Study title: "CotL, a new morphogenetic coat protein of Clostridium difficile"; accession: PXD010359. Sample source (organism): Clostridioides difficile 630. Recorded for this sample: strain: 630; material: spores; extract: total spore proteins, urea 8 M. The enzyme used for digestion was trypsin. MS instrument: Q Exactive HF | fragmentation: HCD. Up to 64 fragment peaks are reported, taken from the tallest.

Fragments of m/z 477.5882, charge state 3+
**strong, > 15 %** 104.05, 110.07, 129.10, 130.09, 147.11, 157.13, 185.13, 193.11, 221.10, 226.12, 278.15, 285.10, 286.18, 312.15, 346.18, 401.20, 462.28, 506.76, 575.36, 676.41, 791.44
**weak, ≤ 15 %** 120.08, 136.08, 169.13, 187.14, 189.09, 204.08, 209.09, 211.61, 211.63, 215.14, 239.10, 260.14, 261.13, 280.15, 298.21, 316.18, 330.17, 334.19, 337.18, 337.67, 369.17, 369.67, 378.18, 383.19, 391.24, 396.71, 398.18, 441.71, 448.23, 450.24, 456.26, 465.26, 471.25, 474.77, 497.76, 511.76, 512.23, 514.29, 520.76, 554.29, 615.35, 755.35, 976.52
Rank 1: HM[Oxidation]INKDTLAIMK
Match confidence: 99%
Modifications: oxidation on M2
Cleavages seen: 10 of 11
Order not shown by the fragments: H1-M2
Peak labels: y1 147.11 | y2 278.15 | y3 391.24 | y4 462.28 | y5 575.36 | y6 676.41 | y7 791.44 | b2 285.10 | b3 398.18 | b4 512.23 | b6 755.35 | b6^2+ 378.18 | b9^2+ 520.76 | y1-H2O 129.10 | y1-NH3 130.09 | y2-H2O 260.14 | y2-NH3 261.13 | b2-CH4SO 221.10 | b3-CH4SO 334.19 | b4-CH4SO 448.23 | b5-NH3^2+ 312.15 | b6-H2O^2+ 369.17 | b6-NH3^2+ 369.67 | b9-CH4SO 976.52 | b9-H2O^2+ 511.76 | precursor-CH4SO^3+ 456.26 | internal LA-CO 157.13 | internal LA 185.13 | internal TL-CO 187.14 | internal TL 215.14 | internal TLA 286.18 | internal LAI 298.21 | internal DTL 330.17 | internal DTLA 401.20 | imm. M 104.05 | imm. H 110.07